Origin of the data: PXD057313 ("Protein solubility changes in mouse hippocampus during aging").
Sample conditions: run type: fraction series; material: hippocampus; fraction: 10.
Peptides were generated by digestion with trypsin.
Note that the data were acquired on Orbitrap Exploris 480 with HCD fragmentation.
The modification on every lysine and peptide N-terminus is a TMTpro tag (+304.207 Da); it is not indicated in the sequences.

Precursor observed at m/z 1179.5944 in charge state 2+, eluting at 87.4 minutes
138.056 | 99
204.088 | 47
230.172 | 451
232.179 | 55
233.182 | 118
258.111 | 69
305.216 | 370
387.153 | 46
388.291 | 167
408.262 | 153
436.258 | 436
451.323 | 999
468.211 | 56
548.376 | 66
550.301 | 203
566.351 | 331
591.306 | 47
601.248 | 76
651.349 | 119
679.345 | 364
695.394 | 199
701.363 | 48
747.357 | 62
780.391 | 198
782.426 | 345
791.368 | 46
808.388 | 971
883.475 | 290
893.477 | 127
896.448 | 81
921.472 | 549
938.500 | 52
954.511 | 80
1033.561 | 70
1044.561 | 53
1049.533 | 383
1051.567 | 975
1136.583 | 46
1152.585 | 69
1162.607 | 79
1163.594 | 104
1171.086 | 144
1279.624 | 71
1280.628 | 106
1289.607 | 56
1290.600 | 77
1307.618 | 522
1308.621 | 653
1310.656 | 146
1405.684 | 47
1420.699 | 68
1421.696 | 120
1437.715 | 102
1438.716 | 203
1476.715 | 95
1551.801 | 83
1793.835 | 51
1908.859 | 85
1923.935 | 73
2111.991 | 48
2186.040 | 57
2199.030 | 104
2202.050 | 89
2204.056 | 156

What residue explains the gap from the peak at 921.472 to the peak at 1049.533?
The spacing of 128.061 matches glutamine (Q), whose residue mass is 128.059.

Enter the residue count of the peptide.
Peptide length = 15 residues.

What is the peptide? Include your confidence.
MNEEIQEEPATSEDK, high, 99%

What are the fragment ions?
451.323 is y1, 566.351 is y2, 695.394 is y3, 782.426 is y4, 883.475 is y5, 954.511 is y6, 1051.567 is y7, 1437.715 is y10, 436.258 is b1, 550.301 is b2, 679.345 is b3, 808.388 is b4, 921.472 is b5, 1049.533 is b6, 1307.618 is b8, 1033.561 is y7-18, 1162.607 is y8-18, 791.368 is b4-17, 1289.607 is b8-18, 1290.600 is b8-17, 408.262 is a1, 651.349 is a3, 780.391 is a4, 893.477 is a5, 1279.624 is a8, 1171.086 is p-17^2+, 258.111 is int(QE), 387.153 is int(QEE), 601.248 is int(PATSED), 305.216 is cleaved tag, 1280.628 is a8 isotope, 1308.621 is b8 isotope

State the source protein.
Ankyrin-2 (Ank2, Q8C8R3), residues 2683 to 2697.

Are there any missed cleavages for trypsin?
None.

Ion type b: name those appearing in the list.
b1, b2, b3, b4, b5, b6 and b8.